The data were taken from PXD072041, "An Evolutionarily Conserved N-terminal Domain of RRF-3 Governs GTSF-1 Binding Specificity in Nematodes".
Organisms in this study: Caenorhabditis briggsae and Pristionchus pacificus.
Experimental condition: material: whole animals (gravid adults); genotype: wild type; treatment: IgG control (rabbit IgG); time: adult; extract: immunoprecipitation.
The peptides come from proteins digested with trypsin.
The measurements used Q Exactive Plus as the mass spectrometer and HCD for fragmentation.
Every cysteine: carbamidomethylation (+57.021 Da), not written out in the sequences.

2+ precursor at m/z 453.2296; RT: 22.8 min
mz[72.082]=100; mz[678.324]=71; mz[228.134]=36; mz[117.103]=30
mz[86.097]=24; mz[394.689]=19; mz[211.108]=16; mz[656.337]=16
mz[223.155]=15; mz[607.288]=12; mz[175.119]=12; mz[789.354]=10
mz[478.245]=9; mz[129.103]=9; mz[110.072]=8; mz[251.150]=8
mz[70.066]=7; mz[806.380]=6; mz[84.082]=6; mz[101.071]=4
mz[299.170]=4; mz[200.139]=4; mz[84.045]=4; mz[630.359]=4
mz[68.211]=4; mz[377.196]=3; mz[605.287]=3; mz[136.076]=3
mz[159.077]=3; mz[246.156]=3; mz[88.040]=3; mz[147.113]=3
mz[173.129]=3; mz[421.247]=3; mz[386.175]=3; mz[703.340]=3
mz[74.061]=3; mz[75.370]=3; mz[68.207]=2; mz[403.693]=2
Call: VQAETMAR (near certain, 99%)
Mods: none
Calculated mass: 904.4437 Da
Precursor error: +1.1 ppm
Explained intensity: 67%
Bond coverage: 7 of 7
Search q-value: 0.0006
Protein: Atad-3 (WBGene00112230, A0A2A6B7N8)
Position in protein: 221-228
Protein's organism: Pristionchus pacificus
Peak identities: 175.12: y1 | 246.16: y2 | 377.20: y3 | 478.25: y4 | 607.29: y5 | 678.32: y6 | 806.38: y7 | 403.69: y7^2 | 228.13: b2 | 299.17: b3 | 789.35: y7-NH3 | 394.69: y7-H2O^2 | 211.11: b2-NH3 | 200.14: a2 | 72.08: V immonium | 74.06: T immonium | 84.05: E-H2O immonium | 101.07: Q immonium